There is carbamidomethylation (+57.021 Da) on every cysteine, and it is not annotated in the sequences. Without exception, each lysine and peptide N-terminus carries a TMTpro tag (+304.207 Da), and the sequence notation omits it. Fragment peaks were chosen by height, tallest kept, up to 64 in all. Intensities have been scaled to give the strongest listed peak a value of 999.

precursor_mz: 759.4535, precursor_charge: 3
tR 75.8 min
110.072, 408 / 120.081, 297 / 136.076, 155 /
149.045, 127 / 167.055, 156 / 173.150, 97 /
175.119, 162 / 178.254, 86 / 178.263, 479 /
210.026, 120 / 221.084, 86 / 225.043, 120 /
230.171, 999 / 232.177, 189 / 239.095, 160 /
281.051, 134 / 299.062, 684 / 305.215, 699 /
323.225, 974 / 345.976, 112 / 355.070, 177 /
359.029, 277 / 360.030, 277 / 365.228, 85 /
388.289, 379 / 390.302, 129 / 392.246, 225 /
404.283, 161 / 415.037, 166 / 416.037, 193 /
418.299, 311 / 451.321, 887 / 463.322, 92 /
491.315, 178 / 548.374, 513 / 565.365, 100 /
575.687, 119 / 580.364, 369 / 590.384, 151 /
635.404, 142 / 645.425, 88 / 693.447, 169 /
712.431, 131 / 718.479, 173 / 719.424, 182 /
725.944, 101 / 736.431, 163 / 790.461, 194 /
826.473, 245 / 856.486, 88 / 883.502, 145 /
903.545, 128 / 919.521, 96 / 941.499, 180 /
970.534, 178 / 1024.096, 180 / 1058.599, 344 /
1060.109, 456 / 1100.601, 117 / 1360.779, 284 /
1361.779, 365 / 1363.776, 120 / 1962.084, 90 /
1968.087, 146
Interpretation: SVVEALKDNFNK
Conf.: near certain
Modifications: only the fixed ones
Formula: C84[13C]21H173N19[15N]6O29
Precursor error: +1.3 ppm
Matched intensity: 24%
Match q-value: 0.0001
Protein match: Ribosome-recycling factor, mitochondrial (Mrrf, Q9D6S7)
Stretches of unproven order: none
Annotation: {"imm. F": 120.08, "whole tag": 305.22, "b1": 392.25, "y1": 451.32, "a2": 463.32, "b2": 491.32, "y2": 565.37, "b3": 590.38, "y3": 712.43, "b4": 719.42, "b8++": 725.94, "b5": 790.46, "y4": 826.47, "b6": 903.55, "y5": 941.50}

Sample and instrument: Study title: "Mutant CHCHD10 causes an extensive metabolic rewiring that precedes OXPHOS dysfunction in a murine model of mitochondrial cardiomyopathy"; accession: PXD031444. The sample analysed here came from Mus musculus. The sample: material: heart. Cleaved with trypsin. The spectra come from Orbitrap Fusion Lumos, and fragmentation was by HCD.